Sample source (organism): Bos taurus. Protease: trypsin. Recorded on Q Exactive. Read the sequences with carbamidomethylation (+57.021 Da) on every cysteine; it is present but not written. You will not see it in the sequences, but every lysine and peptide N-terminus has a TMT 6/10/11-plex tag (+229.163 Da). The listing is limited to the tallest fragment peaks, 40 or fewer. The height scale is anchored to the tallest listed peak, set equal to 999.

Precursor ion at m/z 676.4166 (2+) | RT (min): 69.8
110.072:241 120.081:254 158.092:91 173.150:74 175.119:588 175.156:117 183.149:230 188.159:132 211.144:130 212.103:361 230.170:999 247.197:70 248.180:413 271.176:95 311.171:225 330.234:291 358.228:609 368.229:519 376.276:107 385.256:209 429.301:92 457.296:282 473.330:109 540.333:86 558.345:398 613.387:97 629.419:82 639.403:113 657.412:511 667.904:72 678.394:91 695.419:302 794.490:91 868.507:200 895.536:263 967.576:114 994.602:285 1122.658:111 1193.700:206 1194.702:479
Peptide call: QVTVPNVPIR
How sure: 99%
Mods: only the fixed ones
Calculated monoisotopic mass: 1350.8186 Da
Explained intensity: 75%
Protein match: Adiponectin (ADIPOQ, Q3Y5Z3)
Position in protein: 117-126
Neutral mass: 1350.819 Da
Peak assignments: 175.119 = y1 +R, 385.256 = y3 +PI, 695.419 = y6 +PNV, 794.490 = y7 +V, 895.536 = y8 +T, 994.602 = y9 +V, 358.228 = b1 +Q, 457.296 = b2 +V, 558.345 = b3 +T, 657.412 = b4 +V, 868.507 = b6 +PN, 967.576 = b7 +V, 158.092 = y1-NH3, 271.176 = y2-NH3, 368.229 = y3-NH3, 678.394 = y6-NH3, 540.333 = b3-H2O, 639.403 = b4-H2O, 330.234 = a1, 429.301 = a2, 629.419 = a4, 667.904 = parent-NH3^2+, 183.149 = internal PI-CO, 211.144 = internal PI, 212.103 = internal PN, 311.171 = internal VPN, 230.170 = whole tag